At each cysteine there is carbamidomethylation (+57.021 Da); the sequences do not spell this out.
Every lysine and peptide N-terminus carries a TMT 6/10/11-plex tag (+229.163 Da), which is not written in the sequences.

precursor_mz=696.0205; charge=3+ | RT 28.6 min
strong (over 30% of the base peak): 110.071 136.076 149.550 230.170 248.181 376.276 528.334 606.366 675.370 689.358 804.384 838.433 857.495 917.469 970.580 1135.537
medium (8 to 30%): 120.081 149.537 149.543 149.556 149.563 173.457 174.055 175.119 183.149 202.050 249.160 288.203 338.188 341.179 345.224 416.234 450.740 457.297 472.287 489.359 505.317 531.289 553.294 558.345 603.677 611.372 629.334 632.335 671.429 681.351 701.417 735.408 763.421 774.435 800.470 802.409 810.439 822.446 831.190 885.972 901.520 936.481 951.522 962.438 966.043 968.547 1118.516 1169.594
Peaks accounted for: 175.119 y1 +R, 288.203 y2 +L, 345.224 y3 +G, 531.289 y5 +GE, 632.335 y6 +T, 689.358 y7 +G, 804.384 y8 +D, 917.469 y9 +I, 1135.537 y10 +W(+31.99), 457.297 b2 +VQ, 528.334 b3 +A, 675.370 b4 +M(+15.99), 838.433 b5 +Y, 951.522 b6 +I, 1169.594 b7 +W(+31.99), 1118.516 y10-NH3, 611.372 b4-CH4SO, 774.435 b5-CH4SO, 810.439 a5, 136.076 Y immonium, 230.170 intact tag
Call: VQAM(+15.99)YIW(+31.99)IDGTGEGLR (90%)
PTMs: oxidation on M4 and dioxidation on W7
Elemental formula: C89[13C]4H145N22[15N]O29S
Calculated monoisotopic mass: 2085.0404 Da
Mass error: -0.3 ppm
Cleavages seen: 13 of 15
Species: Homo sapiens
Measured neutral mass: 2085.040 Da

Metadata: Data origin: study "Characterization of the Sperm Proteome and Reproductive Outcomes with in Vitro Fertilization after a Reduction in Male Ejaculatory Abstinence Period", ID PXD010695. organism=Homo sapiens. Experimental condition: material: sperm from semen; clinical group: normal. Proteins were subjected to digestion with trypsin. Run on Orbitrap Fusion, fragmented with HCD.